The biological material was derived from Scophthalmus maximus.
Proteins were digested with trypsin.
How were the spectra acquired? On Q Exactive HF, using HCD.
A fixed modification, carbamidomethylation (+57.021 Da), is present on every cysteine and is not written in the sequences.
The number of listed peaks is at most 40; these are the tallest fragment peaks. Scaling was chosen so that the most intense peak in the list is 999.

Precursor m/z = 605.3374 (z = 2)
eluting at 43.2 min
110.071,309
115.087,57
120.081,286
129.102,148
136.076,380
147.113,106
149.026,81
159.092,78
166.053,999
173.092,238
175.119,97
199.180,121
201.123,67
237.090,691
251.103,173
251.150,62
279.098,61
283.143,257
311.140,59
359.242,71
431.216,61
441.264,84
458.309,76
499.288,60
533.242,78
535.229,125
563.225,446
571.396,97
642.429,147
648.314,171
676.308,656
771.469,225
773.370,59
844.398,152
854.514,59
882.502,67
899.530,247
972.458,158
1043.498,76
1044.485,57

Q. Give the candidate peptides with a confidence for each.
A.
* FYQEALVLAR, probability 99%

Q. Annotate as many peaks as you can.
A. y1 at 175.119; y3 at 359.242; y4 at 458.309; y5 at 571.396; y6 at 642.429; y7 at 771.469; y8 at 899.530; b2 at 311.140; y8-NH3 at 882.502; y8-H2O++ at 441.264; a2 at 283.143; imm(F) at 120.081; imm(Y) at 136.076